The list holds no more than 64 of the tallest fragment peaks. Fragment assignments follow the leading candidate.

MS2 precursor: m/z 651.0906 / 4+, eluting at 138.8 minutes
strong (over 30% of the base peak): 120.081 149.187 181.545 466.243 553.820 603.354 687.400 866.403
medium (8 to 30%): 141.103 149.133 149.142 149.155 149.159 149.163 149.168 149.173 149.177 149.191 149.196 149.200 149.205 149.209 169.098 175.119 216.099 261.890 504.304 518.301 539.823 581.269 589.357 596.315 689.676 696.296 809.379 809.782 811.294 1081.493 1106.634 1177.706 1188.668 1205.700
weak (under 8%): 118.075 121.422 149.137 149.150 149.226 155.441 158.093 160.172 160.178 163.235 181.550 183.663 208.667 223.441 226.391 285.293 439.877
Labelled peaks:
| m/z | ion |
|---|---|
| 175.119 | y1 +R |
| 466.243 | y4 +YGA |
| 581.269 | y5 +D |
| 696.296 | y6 +D |
| 809.379 | y7 +L |
| 866.403 | y8 +G |
| 1081.493 | y10 +SQ |
| 518.301 | b6++ |
| 1106.634 | b7 +A |
| 553.820 | b7++ |
| 1205.700 | b8 +V |
| 603.354 | b8++ |
| 687.400 | b10++ +PA |
| 158.093 | y1-NH3 |
| 1188.668 | b8-NH3 |
| 1177.706 | a8 |
| 141.103 | internal PA-CO |
| 169.098 | internal PA |
| 216.099 | internal SQ |
| 120.081 | F immonium |
Potential peptides:
1. (+304.21)-QRPYSVAVPAFSQGLDDYGAR - 0.99
Elemental formula: C110[13C]7H178N30[15N]2O35; Monoisotopic mass: 2600.3308 Da; Mass error: +1.0 ppm; Explained intensity: 54%; Bonds covered: 11 of 20; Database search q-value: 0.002; Source protein: BAR/IMD domain-containing adapter protein 2 (Baiap2, Q8BKX1); Position in protein: 489-509; Organism: Mus musculus; Stretches of unproven order: Q1-V6, P9-A10, S12-Q13, Y18-A20

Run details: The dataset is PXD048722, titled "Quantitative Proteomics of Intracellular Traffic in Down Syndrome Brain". Species of origin: Mus musculus. Sample conditions: strain: Ts65Dn x B6C3F1 offspring; material: cerebral cortex synaptic fraction; extract: Triton-insoluble synaptic fraction. The digestion used trypsin. Acquisition instrument: Orbitrap Fusion.